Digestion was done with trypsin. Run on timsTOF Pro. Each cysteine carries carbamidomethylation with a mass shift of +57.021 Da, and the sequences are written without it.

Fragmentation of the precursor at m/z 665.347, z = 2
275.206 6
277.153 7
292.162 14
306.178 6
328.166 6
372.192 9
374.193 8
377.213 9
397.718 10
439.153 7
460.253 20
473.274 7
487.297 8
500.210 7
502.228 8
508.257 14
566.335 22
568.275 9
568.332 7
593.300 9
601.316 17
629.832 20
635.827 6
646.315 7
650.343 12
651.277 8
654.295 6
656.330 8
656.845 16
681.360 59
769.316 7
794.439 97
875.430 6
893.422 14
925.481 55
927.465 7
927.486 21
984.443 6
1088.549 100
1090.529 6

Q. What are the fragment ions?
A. 275.206 (y(2) +KK); 566.335 (y(4) +QY); 681.360 (y(5) +D); 794.439 (y(6) +I); 397.718 (y(6) 2+); 925.481 (y(7) +M); 1088.549 (y(8) +Y); 601.316 (y(9) 2+ +L); 629.832 (y(10) 2+ +G); 656.330 (precursor-H2O 2+); 656.845 (precursor-NH3 2+); 277.153 (LY internal)

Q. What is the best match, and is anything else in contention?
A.
* AGLYMIDQYKK (confident)

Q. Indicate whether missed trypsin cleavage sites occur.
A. 1 skipped, after K10.

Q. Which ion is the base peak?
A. Assignment for m/z 1088.549: y(8), i.e. the last 8 residues (YMIDQYKK), charge 1+.